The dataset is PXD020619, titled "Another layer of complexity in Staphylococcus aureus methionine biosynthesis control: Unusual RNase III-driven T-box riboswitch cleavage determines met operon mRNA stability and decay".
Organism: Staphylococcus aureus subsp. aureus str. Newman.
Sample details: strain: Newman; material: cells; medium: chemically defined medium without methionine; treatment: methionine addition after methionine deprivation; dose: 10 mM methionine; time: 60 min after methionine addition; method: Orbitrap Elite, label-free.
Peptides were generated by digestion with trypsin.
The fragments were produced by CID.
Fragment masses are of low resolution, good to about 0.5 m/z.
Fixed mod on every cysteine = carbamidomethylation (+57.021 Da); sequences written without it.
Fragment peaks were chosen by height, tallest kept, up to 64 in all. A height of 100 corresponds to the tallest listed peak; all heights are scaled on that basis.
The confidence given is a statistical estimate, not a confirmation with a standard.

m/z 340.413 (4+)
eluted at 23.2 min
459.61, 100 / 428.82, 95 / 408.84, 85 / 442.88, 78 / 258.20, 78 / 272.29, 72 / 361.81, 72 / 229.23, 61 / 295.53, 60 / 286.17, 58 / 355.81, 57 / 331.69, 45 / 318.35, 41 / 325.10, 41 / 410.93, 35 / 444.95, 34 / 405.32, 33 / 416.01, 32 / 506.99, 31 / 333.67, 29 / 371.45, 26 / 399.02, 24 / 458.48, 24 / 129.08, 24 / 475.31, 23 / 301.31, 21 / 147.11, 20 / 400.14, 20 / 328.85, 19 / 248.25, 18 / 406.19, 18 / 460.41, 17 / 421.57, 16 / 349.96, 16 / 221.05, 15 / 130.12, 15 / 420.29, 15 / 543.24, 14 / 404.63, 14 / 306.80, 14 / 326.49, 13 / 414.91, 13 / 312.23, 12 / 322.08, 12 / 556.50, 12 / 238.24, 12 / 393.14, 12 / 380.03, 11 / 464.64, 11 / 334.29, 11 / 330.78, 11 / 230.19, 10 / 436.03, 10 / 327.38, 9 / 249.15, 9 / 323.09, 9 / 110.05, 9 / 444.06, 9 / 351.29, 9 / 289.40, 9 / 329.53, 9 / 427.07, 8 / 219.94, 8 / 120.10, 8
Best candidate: M[Oxidation]FE[Dehydrated]HFGHQVTK - more likely than not, 80% / MFE[Dehydrated]H[Oxidation]FGHQVTK - less likely, 5%
The peaks do not settle the modification site.
Measured neutral mass: 1357.623 Da
Annotation, assuming the first:
459.61, 100 none / 428.82, 95 none / 408.84, 85 y7++ / 442.88, 78 b7++ / 258.20, 78 none / 272.29, 72 b4++ / 361.81, 72 none / 229.23, 61 none / 295.53, 60 none / 286.17, 58 none / 355.81, 57 y9+++ / 331.69, 45 none / 318.35, 41 none / 325.10, 41 none / 410.93, 35 none / 444.95, 34 none / 405.32, 33 none / 416.01, 32 none / 506.99, 31 b8++ / 333.67, 29 none / 371.45, 26 none / 399.02, 24 none / 458.48, 24 none / 129.08, 24 none / 475.31, 23 y4 / 301.31, 21 none / 147.11, 20 y1 / 400.14, 20 none / 328.85, 19 none / 248.25, 18 y2 / 406.19, 18 none / 460.41, 17 none / 421.57, 16 none / 349.96, 16 none / 221.05, 15 none / 130.12, 15 none / 420.29, 15 none / 543.24, 14 b4 / 404.63, 14 none / 306.80, 14 y5++ / 326.49, 13 none / 414.91, 13 none / 312.23, 12 none / 322.08, 12 none / 556.50, 12 b9++ / 238.24, 12 none / 393.14, 12 none / 380.03, 11 none / 464.64, 11 none / 334.29, 11 none / 330.78, 11 none / 230.19, 10 none / 436.03, 10 none / 327.38, 9 none / 249.15, 9 none / 323.09, 9 none / 110.05, 9 immonium H / 444.06, 9 none / 351.29, 9 none / 289.40, 9 none / 329.53, 9 none / 427.07, 8 none / 219.94, 8 none / 120.10, 8 none